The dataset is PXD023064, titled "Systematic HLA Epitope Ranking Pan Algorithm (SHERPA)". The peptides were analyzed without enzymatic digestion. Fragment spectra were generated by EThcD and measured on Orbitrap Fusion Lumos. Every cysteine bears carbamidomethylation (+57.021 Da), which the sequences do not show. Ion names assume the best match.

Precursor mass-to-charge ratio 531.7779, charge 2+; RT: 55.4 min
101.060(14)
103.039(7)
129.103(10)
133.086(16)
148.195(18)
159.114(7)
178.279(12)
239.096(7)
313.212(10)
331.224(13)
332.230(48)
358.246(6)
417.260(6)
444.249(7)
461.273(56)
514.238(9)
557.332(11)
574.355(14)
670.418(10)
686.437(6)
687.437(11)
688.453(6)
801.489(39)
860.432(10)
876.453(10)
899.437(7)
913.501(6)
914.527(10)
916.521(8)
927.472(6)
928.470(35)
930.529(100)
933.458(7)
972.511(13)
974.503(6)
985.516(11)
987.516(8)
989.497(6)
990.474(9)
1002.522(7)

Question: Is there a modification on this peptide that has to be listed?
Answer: No.

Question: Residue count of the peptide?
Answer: Peptide length = 9 residues.

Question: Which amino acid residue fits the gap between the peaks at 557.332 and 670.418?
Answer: The gap comes to 113.086. The residue that fits is leucine or isoleucine (L/I), residue mass 113.084.

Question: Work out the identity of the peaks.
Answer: a2 (159.114) | c3-H (331.224) | c3 (332.230) | b4 (444.249) | c4 (461.273) | b5 (557.332) | c5 (574.355) | b6 (670.418) | c6-H (686.437) | c6 (687.437) | c7 (801.489) | z7 (860.432) | y7 (876.453) | b8 (913.501) | c8 (930.529)

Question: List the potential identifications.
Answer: SVKEIINEM
Match probability: 99%